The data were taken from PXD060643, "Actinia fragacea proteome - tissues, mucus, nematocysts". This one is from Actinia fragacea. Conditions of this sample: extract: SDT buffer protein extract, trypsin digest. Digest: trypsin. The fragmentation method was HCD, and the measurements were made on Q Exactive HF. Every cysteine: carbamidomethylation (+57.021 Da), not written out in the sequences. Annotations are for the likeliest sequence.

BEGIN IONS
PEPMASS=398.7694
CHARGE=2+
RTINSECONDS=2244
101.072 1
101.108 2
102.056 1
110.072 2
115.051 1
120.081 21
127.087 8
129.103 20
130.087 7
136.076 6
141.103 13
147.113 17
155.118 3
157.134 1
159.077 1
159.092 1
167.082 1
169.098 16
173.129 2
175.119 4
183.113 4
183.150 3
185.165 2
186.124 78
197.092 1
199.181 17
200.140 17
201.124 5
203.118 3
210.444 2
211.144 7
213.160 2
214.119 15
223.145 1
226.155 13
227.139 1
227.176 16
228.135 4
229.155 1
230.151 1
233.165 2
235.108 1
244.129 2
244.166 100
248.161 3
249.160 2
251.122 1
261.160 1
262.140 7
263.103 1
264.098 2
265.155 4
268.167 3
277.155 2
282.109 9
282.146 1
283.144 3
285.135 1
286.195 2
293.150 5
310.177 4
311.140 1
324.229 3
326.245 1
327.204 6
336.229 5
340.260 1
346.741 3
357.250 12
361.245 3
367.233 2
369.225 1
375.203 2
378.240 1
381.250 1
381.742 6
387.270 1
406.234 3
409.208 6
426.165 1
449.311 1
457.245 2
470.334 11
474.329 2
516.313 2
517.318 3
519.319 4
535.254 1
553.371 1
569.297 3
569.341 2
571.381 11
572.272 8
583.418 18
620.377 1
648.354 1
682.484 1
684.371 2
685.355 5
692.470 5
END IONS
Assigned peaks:
147.113 → y1
244.166 → y2
357.250 → y3
470.334 → y4
583.418 → y5
682.484 → y6
214.119 → b2
327.204 → b3
553.371 → b5
129.103 → y1-18
130.087 → y1-17
226.155 → y2-18
227.139 → y2-17
197.092 → b2-17
310.177 → b3-17
186.124 → a2
183.150 → int. IP-28
185.165 → int. VL-28
199.181 → int. LL-28
211.144 → int. IP
213.160 → int. VL
227.176 → int. LL
324.229 → int. LIP
326.245 → int. VLL
340.260 → int. LLI
101.108 → imm(K)
Top candidate: NVLLIPK 0.99
Molecular formula: C38H69N9O9 | Share of listed intensity explained: 58% | Residues the ladder does not order: none